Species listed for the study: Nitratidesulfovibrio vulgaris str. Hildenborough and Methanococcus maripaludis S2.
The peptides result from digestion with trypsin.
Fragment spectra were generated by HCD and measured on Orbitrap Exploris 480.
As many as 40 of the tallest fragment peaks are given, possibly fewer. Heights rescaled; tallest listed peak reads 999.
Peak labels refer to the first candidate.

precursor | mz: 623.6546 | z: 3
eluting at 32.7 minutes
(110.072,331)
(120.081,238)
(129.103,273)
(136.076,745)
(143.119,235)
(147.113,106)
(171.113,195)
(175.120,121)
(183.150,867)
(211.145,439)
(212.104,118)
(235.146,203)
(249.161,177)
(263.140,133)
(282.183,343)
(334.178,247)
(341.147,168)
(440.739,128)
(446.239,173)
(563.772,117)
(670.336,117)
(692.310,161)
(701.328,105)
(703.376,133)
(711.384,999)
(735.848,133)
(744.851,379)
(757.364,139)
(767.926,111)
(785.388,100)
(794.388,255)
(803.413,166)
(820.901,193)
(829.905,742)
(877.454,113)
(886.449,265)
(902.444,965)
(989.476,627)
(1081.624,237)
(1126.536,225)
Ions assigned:
175.120 → y1 +R
446.239 → y4 +EAA
692.310 → y6 +MD
902.444 → y8 +PL
989.476 → y9 +S
1126.536 → y10 +H
563.772 → y10^2
744.851 → y14^2
794.388 → y15^2 +V
829.905 → y16^2 +A
886.449 → y17^2 +L
211.145 → b2 +PL
282.183 → b3 +A
440.739 → b9^2
735.848 → y14-H2O^2
785.388 → y15-H2O^2
820.901 → y16-H2O^2
183.150 → a2
143.119 → internal-AV-CO
171.113 → internal-AV
110.072 → immonium H
120.081 → immonium F
Shortlist:
1) PLAVSGAFHSPLMDEAAR | 0.99
Modifications: none | Elemental formula: C82H129N23O25S | Calculated monoisotopic mass: 1867.9251 Da | Error: +9.0 ppm | Matched intensity: 63% | Measured neutral mass: 1867.942 Da | Termini: one end was not made by the enzyme